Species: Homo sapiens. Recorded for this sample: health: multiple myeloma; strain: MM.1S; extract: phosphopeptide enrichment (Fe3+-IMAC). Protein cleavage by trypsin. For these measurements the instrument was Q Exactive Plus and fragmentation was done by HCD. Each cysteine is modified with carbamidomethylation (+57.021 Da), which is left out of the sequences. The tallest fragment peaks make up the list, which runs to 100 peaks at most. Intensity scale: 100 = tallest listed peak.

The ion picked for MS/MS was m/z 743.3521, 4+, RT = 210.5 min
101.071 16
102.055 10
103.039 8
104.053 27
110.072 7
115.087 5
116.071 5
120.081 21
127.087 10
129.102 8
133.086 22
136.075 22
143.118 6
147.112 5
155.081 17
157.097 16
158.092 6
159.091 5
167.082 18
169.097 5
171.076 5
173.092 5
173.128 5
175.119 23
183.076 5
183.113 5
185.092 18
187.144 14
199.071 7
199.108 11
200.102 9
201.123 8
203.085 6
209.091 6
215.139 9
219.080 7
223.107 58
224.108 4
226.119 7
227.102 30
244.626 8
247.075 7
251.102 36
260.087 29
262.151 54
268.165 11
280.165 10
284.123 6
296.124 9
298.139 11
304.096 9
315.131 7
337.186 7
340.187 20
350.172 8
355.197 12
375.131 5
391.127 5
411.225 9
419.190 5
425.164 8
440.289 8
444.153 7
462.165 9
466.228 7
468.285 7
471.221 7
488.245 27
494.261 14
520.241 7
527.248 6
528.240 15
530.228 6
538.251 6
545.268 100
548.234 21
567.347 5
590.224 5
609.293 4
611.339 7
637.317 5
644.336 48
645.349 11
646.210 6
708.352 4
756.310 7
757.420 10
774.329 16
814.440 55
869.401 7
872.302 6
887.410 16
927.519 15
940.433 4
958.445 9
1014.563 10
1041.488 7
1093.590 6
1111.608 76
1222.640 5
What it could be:
1. SYVS[Phospho]EPELATLSGDMAQPSLGLVGPESR [0.98]
Molecular formula: C124H201N32O48PS
Mass error: +2.1 ppm
Intensity explained: 77%
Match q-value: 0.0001
Source protein: Pleckstrin homology domain-containing family A member 7 (PLEKHA7, Q6IQ23)
Residues: 983-1010
Protein's organism: Homo sapiens
Stretches of unproven order: S1-Y2, S4-E5, P6-E7, L8-Q17, P25-E26
Ions assigned:
101.07 → immonium Q
102.06 → immonium E
104.05 → immonium M
127.09 → internal GP-CO
129.10 → internal VG-CO
136.08 → immonium Y
155.08 → internal GP
157.10 → internal VG
158.09 → y(1)-NH3
167.08 → internal PS-H2O
173.09 → internal AT
173.13 → internal LS-CO
175.12 → y(1)
183.11 → internal LS-H2O
185.09 → internal PS
187.14 → internal TL-CO
199.11 → internal EP-CO
200.10 → internal AQ
201.12 → internal LS
203.09 → internal MA
209.09 → internal EP-H2O
215.14 → internal TL
219.08 → internal DM-CO
223.11 → a(2)
224.11 → a(2) M+1
226.12 → internal QP
227.10 → internal EP
244.63 → y(4)++
247.08 → internal DM
251.10 → b(2)
260.09 → internal SGD
262.15 → y(2)
284.12 → internal GPE
304.10 → internal GDM
340.19 → internal PEL
350.17 → b(3)
355.20 → internal PSLG
375.13 → internal GDMA
391.13 → internal SGDM
411.23 → internal PELA
419.19 → b(4)-H3PO4
471.22 → y(4)-NH3
488.25 → y(4)
528.24 → y(5)-NH3
545.27 → y(5)
548.23 → b(5)-H3PO4
567.35 → internal PSLGLV
644.34 → y(6)
646.21 → b(5)
757.42 → y(7)
774.33 → b(7)-H3PO4
814.44 → y(8)
872.30 → b(7)
887.41 → b(8)-H3PO4
927.52 → y(9)
958.45 → b(9)-H3PO4
1014.56 → y(10)
1093.59 → y(11)-H2O
1111.61 → y(11)
1222.64 → y(12)-NH3